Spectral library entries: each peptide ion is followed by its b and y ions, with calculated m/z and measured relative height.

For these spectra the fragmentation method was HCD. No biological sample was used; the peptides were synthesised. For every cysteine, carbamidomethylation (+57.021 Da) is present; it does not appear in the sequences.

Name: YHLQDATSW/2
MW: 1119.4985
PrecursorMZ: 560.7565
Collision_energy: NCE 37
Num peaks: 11
205.0972 999 y1
292.1292 589 y2
301.1295 929 b2
329.1532 30 b5^2+
393.1768 10 y3
414.2136 539 b3
542.2722 120 b4
657.2991 280 b5
728.3362 170 b6
829.3839 60 b7
916.4159 40 b8

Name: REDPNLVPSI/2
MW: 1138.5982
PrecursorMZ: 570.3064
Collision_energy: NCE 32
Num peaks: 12
132.1019 30 y1
219.1339 190 y2
306.6404 30 b5^2+
316.1867 999 y3
363.1825 20 b6^2+
401.1779 430 b3
415.2551 30 y4
498.2307 20 b4
612.2736 280 b5
725.3577 539 b6
824.4261 929 b7
1008.5109 20 b9

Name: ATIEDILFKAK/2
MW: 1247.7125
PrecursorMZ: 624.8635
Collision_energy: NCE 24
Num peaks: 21
147.1128 100 y1
173.0921 220 b2
218.1499 160 y2
286.1761 40 b3
346.2449 140 y3
415.2187 130 b4
482.2791 90 y8^2+
493.3133 260 y4
530.2457 150 b5
538.8212 999 y9^2+
589.3450 380 y10^2+
606.3973 280 y5
643.3297 130 b6
719.4814 180 y6
756.4138 70 b7
834.5084 410 y7
903.4822 40 b8
963.5510 599 y8
1031.5771 20 b9
1076.6350 270 y9
1102.6143 90 b10

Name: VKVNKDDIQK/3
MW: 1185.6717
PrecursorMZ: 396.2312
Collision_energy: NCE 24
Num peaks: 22
147.1128 90 y1
228.1707 80 b2
275.1714 20 y2
285.1921 30 b5^2+
327.2391 20 b3
342.7056 40 b6^2+
373.7058 30 y6^2+
388.2554 70 y3
400.2191 50 b7^2+
430.7273 150 y7^2+
456.7611 20 b8^2+
480.2614 999 y8^2+
503.2824 70 y4
520.7904 20 b9^2+
544.3090 669 y9^2+
569.3770 20 b5
618.3093 100 y5
746.4043 60 y6
799.4308 10 b7
860.4472 50 y7
912.5149 20 b8
959.5156 20 y8

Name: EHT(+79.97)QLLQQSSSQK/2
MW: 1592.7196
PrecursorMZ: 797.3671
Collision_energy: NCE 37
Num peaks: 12
147.1128 140 y1
267.1088 999 b2
275.1714 90 y2
362.2034 110 y3
449.2354 200 y4
536.2675 360 y5
664.3260 220 y6
689.2654 90 b5
792.3846 250 y7
905.4687 480 y8
1018.5527 210 y9
1146.6113 110 y10

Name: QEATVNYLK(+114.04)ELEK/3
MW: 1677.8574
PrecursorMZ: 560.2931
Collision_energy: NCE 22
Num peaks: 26
147.1128 270 y1
258.1085 140 b2
276.1554 180 y2
329.1456 30 b3
380.7136 340 y5^2+
389.2395 110 y3
430.1932 60 b4
437.2556 360 y6^2+
518.2820 400 y4
518.7873 430 y7^2+
529.2617 80 b5
575.8088 749 y8^2+
581.2986 20 b9^2+
625.3430 889 y9^2+
643.3046 330 b6
645.8199 10 b10^2+
675.8668 619 y10^2+
711.3854 809 y11^2+
760.4199 999 y5
766.8832 50 b12^2+
775.9067 80 y12^2+
806.3679 200 b7
873.5040 360 y6
919.4520 40 b8
1036.5674 120 y7
1150.6102 70 y8

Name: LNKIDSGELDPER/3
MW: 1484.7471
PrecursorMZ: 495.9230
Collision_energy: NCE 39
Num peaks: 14
175.1190 270 y1
201.1108 110 y3^2+
228.1343 30 b2
304.1616 60 y2
356.2292 50 b3
401.2143 999 y3
469.3133 30 b4
516.2413 100 y4
584.3402 10 b5
629.3253 60 y5
857.4363 20 b8
902.4214 10 y8
1017.4484 20 y9
1130.5323 10 y10

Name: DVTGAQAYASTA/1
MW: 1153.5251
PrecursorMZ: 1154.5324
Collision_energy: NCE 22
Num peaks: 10
444.2089 70 b5
572.2675 160 b6
583.2722 100 y6
643.3046 460 b7
711.3308 140 y7
806.3679 609 b8
877.4050 999 b9
940.4371 130 y10
964.4371 430 b10
1065.4847 230 b11